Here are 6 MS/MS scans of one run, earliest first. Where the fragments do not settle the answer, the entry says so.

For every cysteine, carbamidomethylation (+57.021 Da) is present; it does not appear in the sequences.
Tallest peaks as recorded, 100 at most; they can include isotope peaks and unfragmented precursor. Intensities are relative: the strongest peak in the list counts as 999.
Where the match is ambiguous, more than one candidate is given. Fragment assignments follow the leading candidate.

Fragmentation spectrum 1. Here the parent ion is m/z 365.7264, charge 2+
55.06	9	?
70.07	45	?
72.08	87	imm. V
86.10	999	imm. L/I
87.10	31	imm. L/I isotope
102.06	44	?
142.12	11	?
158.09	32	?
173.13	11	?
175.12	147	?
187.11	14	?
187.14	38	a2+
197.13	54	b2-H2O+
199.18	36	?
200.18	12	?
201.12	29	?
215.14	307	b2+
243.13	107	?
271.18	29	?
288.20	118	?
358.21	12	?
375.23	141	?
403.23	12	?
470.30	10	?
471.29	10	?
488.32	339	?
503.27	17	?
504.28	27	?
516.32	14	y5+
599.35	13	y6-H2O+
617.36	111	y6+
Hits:
1) LTAAVQK (0.75)
2) other (0.25)

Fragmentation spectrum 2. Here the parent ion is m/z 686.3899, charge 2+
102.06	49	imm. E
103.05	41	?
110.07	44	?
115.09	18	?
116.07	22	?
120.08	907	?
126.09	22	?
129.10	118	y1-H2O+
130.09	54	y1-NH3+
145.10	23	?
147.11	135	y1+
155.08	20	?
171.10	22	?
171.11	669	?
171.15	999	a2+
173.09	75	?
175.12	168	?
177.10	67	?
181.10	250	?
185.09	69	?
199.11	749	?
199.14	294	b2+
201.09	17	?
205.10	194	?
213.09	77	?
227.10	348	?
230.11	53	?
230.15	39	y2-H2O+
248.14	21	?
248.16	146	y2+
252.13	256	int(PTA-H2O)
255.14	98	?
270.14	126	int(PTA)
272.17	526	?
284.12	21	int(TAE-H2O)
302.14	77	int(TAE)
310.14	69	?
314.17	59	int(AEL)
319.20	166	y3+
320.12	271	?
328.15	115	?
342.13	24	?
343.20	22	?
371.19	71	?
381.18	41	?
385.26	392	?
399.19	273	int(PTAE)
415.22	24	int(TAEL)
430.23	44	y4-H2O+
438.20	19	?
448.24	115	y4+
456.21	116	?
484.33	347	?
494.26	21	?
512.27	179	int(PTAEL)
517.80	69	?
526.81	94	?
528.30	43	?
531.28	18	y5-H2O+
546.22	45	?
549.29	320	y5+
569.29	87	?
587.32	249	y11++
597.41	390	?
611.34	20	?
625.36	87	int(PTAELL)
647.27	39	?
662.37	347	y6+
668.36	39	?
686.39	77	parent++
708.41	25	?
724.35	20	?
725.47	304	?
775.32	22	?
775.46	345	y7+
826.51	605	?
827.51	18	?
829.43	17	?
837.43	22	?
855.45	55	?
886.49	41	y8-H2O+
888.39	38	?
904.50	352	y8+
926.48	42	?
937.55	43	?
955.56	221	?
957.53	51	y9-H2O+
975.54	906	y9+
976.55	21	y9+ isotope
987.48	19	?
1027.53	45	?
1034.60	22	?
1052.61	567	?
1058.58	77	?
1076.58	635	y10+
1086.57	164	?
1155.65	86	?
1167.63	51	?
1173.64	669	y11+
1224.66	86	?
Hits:
1) VVPTAELLTEATK (0.99)
Modifications: none; Precursor error: -0.3 ppm
Probably co-isolated: FGDPETQIVLPR/2 at m/z 686.37, with 175.12 is y1+ | 205.10 is b2+ | 272.17 is y2+ | 320.12 is b3+ | 385.26 is y3+ | 484.33 is y4+ | 546.22 is b5+ | 597.41 is y5+ | 647.27 is b6+ | 725.47 is y6+ | 826.51 is y7+ | 955.56 is y8+ | 987.48 is b9+ | 1052.61 is y9+ | 1167.63 is y10+ | 1224.66 is y11+

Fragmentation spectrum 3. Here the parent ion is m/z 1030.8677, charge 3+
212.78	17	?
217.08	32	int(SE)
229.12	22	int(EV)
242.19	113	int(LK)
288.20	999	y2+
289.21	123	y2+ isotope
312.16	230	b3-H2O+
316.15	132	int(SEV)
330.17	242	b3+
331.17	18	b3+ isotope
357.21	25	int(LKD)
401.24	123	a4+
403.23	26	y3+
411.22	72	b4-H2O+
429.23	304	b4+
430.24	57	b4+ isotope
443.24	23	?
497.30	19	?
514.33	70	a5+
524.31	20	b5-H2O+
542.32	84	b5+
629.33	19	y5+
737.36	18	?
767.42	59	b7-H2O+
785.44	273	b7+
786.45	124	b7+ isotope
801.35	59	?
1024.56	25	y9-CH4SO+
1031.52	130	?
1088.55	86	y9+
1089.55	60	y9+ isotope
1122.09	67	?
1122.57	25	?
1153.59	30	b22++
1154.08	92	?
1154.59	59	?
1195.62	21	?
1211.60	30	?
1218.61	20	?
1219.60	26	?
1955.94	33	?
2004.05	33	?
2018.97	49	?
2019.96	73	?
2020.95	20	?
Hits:
1) LSEVLKDPNGLAFTVGFVDGVM(ox)RPEDLR (0.90)
Modifications: oxidation on M22; Precursor error: -1.4 ppm

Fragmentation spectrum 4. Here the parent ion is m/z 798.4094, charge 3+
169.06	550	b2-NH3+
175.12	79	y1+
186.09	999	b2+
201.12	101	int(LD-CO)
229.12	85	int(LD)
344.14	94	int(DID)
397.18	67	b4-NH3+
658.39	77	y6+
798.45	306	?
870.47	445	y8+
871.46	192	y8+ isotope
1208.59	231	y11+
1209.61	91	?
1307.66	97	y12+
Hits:
1) GQLDIDITMVVSNHPDLAEAVR (0.90)
Modifications: none; Precursor error: +0.3 ppm

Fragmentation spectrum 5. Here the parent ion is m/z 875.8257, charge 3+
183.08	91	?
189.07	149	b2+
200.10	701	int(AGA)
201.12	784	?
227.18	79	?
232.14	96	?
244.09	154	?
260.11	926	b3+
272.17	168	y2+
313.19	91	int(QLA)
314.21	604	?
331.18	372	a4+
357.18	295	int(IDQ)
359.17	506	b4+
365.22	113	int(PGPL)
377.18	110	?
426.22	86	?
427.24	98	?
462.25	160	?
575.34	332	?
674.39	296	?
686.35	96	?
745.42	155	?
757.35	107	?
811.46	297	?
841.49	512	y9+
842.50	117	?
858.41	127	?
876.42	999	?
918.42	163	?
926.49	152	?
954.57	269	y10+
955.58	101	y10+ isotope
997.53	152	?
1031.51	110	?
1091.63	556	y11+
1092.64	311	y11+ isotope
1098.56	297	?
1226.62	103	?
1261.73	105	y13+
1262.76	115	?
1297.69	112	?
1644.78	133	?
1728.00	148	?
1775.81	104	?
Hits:
1) MGAVIDQLAPGPLTAVHLGAGALTVPR (0.90)
Modifications: none; Precursor error: +3.1 ppm
Probably co-isolated: TVLLSSHLMSEMAQTADHVIVMGR/3 at m/z 876.11, with 201.12 is b2+ | 232.14 is y2+ | 314.21 is b3+ | 462.25 is y4+ | 575.34 is y5+ | 674.39 is y6+ | 811.46 is y7+ | 926.49 is y8+ | 997.53 is y9+ | 1098.56 is y10+ | 1226.62 is y11+ | 1644.78 is y15+ | 1775.81 is y16+

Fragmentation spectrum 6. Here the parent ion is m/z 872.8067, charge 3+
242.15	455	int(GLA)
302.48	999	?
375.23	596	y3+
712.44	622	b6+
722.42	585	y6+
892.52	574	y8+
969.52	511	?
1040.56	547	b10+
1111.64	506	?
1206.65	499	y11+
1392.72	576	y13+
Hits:
1) RSELLLAAADAIDANAEGLAYLLSR (0.90)
Modifications: none; Precursor error: +2.4 ppm

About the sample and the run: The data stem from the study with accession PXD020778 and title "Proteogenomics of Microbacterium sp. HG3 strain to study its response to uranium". Species: Microbacterium sp. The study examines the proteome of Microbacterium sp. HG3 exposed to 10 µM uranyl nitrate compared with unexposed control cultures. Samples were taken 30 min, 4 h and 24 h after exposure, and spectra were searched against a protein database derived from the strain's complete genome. Experimental condition: strain: HG3. The peptides result from digestion with trypsin. The peptides were measured on Q Exactive HF.